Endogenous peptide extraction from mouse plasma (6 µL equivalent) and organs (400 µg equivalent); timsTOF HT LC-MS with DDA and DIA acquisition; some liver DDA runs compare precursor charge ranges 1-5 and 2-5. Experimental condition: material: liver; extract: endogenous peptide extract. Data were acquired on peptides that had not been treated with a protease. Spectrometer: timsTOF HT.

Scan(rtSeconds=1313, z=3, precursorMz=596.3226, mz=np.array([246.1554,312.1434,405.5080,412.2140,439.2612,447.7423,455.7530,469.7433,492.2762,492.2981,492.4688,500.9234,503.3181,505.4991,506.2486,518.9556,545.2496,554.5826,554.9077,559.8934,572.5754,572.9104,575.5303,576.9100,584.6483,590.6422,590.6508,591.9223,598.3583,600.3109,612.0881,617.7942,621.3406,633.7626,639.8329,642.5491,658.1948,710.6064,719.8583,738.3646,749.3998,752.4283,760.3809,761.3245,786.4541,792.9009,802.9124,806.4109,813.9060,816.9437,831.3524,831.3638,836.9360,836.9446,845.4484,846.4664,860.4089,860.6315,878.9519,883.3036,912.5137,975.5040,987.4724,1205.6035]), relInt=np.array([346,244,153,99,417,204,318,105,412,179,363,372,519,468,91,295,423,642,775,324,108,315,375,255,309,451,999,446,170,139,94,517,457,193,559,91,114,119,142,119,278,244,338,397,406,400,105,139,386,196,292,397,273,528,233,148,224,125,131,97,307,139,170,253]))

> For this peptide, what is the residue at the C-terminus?
Alanine, written A.

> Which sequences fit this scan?
1. PGVTVKDVNQQEFVRA (99%)

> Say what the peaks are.
246.16 (y2 +RA), 492.30 (y4 +FV), 621.34 (y5 +E), 749.40 (y6 +Q), 1205.60 (y10), 816.94 (y14++), 845.45 (y15++ +G), 455.75 (b9++), 836.94 (y15-NH3++), 639.83 (b12-NH3++), 590.64 (precursor-NH3+++)

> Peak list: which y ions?
y2, y4, y5, y6, y10, y14 and y15.